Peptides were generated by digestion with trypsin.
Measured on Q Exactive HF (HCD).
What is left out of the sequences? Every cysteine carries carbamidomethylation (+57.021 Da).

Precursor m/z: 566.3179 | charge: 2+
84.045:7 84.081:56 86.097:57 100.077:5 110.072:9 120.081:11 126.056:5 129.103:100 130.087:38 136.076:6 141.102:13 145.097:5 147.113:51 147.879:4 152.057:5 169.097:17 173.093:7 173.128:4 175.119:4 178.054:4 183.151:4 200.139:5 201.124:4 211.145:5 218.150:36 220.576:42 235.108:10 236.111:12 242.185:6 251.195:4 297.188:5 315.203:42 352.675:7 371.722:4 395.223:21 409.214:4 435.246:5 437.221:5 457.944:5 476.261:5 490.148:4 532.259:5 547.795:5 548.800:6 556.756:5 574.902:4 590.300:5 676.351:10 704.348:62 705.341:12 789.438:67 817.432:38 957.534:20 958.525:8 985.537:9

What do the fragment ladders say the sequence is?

Precursor m/z 566.3179, charge 2+, neutral mass 1130.621 Da.

y series read C-terminus first; origin at water plus a proton (19.018):
y1 147.113: +128.095 = K
y2 218.150: +71.037 = A
y3 315.203: +97.053 = P
From: last y ion; to: whole peptide (MH+); difference: 816.43 = a stretch that the mass alone does not identify

We read the b series from the N-terminus, starting from a proton (1.007):
b2 173.093: +172.086 = possibly A + T (order not shown)
b4 476.261: +303.168 = possibly F + R (order not shown)
b5 590.300: +114.039 = N
b6 704.348: +114.048 = N
b7 817.432: +113.084 = L/I
Interval from the last b ion to the full peptide (MH+ less H2O): 296.19 = a stretch that the mass alone does not identify

That gives [172.086 Da][303.168 Da]NNLPAK; these steps do not settle the rest. L stands for leucine or isoleucine, which have the same mass.

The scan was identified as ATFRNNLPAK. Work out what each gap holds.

172.086 = AT (calculated 172.085)
303.168 = FR (calculated 303.170)
The peptide's calculated mass is 1130.620 Da.

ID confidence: 99%
Assigned peaks: 129.103 = y1-18, 789.438 = a7, 704.348 = b6, 86.097 = imm(L/I), 84.081 = imm(K-17), 147.113 = y1, 315.203 = y3, 817.432 = b7, 130.087 = y1-17, 218.150 = y2, 169.097 = internal PA, 141.102 = internal PA-28, 120.081 = imm(F), 676.351 = a6, 352.675 = b6(2+), 173.093 = b2, 532.259 = internal FRNN, 145.097 = a2, 200.139 = y2-18, 590.300 = b5, 211.145 = internal LP, 476.261 = b4, 183.151 = internal LP-28, 201.124 = y2-17